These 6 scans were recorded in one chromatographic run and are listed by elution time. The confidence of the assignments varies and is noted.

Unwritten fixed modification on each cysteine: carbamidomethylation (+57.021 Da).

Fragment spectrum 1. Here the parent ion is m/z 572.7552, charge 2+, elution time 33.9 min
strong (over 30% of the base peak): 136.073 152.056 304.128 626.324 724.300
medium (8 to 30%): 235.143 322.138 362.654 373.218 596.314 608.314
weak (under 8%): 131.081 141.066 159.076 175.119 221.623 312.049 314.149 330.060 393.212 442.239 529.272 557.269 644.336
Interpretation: GTYVPSS[Phospho]PTR (confidence 0.95)
Modifications: phosphorylation on S7
Calculated monoisotopic mass: 1143.4962 Da
Precursor error: -0.3 ppm
Bonds covered: 5 of 9
Source protein: WD repeat domain phosphoinositide-interacting protein 2 (WIPI2, Q9Y4P8)
Order not shown by the fragments: G1-T2, P5-S7, P8-T9
Fragment annotation: [(131.081, "a2"), (136.073, "imm Y"), (141.066, "b2-H2O"), (159.076, "b2"), (175.119, "y1"), (304.128, "b3-H2O"), (322.138, "b3"), (362.654, "y6++"), (373.218, "y3"), (442.239, "y4-H3PO4"), (529.272, "y5-H3PO4"), (626.324, "y6-H3PO4"), (724.300, "y6")]

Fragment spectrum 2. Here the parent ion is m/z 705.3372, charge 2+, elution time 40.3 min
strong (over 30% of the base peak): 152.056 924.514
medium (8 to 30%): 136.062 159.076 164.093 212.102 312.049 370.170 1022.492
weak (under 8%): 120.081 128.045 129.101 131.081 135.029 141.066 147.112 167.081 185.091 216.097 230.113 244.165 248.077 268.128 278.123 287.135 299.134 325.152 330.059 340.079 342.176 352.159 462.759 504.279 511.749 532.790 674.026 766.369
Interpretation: ASAGTPSLSAGVS[Phospho]PK (confidence 0.65); ASAGTPS[Phospho]LSAGVSPK (confidence 0.10); ASAGTPSLS[Phospho]AGVSPK (confidence 0.10)
Source protein: Histone-lysine N-methyltransferase, H3 lysine-79 specific (DOT1L, Q8TEK3)
Fragment annotation (best match): [(129.101, "y1-H2O"), (131.081, "a2"), (141.066, "b2-H2O"), (147.112, "y1"), (159.076, "b2"), (212.102, "b3-H2O"), (216.097, "int SAG"), (230.113, "b3"), (244.165, "y2"), (287.135, "b4"), (370.170, "b5-H2O"), (462.759, "y10-H3PO4++"), (511.749, "y10++"), (924.514, "y10-H3PO4"), (1022.492, "y10")]

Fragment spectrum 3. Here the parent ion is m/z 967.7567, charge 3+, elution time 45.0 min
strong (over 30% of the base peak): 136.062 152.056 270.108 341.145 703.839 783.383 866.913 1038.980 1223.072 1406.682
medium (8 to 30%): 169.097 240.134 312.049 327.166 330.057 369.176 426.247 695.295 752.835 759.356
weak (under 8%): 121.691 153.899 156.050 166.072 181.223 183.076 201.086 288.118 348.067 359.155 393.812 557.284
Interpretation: [Acetyl]-SASAPAAEGEGTPTQPAS[Phospho]EKEPEMPGPR (confidence 0.90)
Modifications: acetylation on the N-terminus and phosphorylation on S18
Calculated monoisotopic mass: 2900.2535 Da
Precursor error: -1.8 ppm
Bonds covered: 7 of 27
Source protein: Protein DEK (DEK, P35659)
Order not shown by the fragments: S1-A2, P5-Q15, P16-E21, P22-E23, P25-R28
Fragment annotation: [(169.097, "int AP"), (183.076, "b2-H2O"), (201.086, "b2"), (240.134, "int APA"), (270.108, "b3-H2O"), (288.118, "b3"), (327.166, "int PTQ"), (341.145, "b4-H2O"), (359.155, "b4"), (369.176, "int PAAE"), (426.247, "y4"), (557.284, "y5"), (695.295, "y12-H2O++"), (703.839, "y13-H3PO4++"), (752.835, "y13++"), (783.383, "y7"), (866.913, "y16-H3PO4++"), (1038.980, "y20-H3PO4++"), (1223.072, "y24-H3PO4++"), (1406.682, "y13-H3PO4")]

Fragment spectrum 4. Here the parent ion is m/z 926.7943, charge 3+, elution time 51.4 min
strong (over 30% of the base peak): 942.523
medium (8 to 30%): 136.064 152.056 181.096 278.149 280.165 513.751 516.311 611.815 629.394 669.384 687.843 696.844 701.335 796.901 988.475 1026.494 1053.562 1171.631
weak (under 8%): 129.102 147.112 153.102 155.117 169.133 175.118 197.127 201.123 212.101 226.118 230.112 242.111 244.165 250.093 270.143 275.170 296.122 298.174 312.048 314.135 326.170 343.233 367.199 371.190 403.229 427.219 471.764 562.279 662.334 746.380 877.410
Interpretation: T[Phospho]PPTANHPVEPVTSVTQPSELLQQK (confidence 0.98)
Modifications: phosphorylation on T1
Calculated monoisotopic mass: 2777.3637 Da
Precursor error: -0.9 ppm
Bonds covered: 7 of 24
Source protein: Protein transport protein Sec24B (SEC24B, O95487)
Order not shown by the fragments: T1-V15, T16-Q17, P18-E20
Fragment annotation: [(129.102, "y1-H2O"), (147.112, "y1"), (169.133, "int PV-CO"), (181.096, "b2-H3PO4"), (197.127, "int PV"), (201.123, "int VT"), (212.101, "int TQ-H2O"), (226.118, "int QP"), (230.112, "int TQ"), (270.143, "int PTA"), (275.170, "y2"), (278.149, "b3-H3PO4"), (280.165, "int PVT-H2O"), (296.122, "int PSE-H2O"), (298.174, "int PVT"), (314.135, "int PSE"), (326.170, "int PVE"), (403.229, "y3"), (427.219, "int EPVT"), (471.764, "y8++"), (513.751, "b10-H3PO4++"), (516.311, "y4"), (562.279, "b11-H3PO4++"), (611.815, "b12-H3PO4++"), (629.394, "y5"), (662.334, "b13-H3PO4++"), (701.335, "b7-H3PO4"), (942.523, "y8"), (1026.494, "b10-H3PO4"), (1053.562, "y9-NH3"), (1171.631, "y10")]

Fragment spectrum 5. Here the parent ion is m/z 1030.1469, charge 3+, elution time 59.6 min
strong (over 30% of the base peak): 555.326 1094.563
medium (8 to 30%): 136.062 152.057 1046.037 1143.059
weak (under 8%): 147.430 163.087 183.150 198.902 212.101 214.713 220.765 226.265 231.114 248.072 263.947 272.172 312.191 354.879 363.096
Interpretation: SCDEPLTPPPHS[Phospho]PTSMLQLIHDPVSPR (confidence 0.40); SCDEPLTPPPHSPTS[Phospho]MLQLIHDPVSPR (confidence 0.10); SCDEPLTPPPHSPT[Phospho]SMLQLIHDPVSPR (confidence 0.05)
Fragment annotation (best match): [(248.072, "b2"), (272.172, "y2"), (312.191, "int PLT"), (363.096, "b3"), (555.326, "y5"), (1046.037, "y19-H3PO4++"), (1094.563, "y20-H3PO4++")]

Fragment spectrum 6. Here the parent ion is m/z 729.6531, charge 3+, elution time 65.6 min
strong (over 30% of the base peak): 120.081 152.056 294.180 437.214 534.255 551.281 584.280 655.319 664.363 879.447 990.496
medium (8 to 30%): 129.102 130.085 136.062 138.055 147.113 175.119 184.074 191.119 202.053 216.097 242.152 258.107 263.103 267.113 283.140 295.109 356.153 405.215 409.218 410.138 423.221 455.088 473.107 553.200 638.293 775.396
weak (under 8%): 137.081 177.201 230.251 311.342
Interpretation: ATS[Phospho]NVFAM[Oxidation]FDQSQIQEFK (confidence 0.50); AT[Phospho]SNVFAM[Oxidation]FDQSQIQEFK (confidence 0.40)
Fragment annotation (best match): [(120.081, "imm F"), (129.102, "y1-H2O"), (130.085, "y1-NH3"), (147.113, "y1"), (216.097, "int QS"), (258.107, "int QE"), (263.103, "int FD"), (267.113, "int M[Oxidation]F-CO"), (294.180, "y2"), (295.109, "int M[Oxidation]F"), (356.153, "b4-H3PO4"), (405.215, "y3-H2O"), (410.138, "int M[Oxidation]FD"), (423.221, "y3"), (534.255, "y4-NH3"), (551.281, "y4"), (553.200, "b5"), (664.363, "y5"), (775.396, "y6-NH3"), (879.447, "y7"), (990.496, "y8-NH3")]

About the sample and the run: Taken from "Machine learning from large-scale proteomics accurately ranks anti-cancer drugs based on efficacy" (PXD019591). Sample organism: Homo sapiens. Sample conditions: material: cancer cell line. Digestion protease: trypsin. Instrument of acquisition: Q Exactive Plus.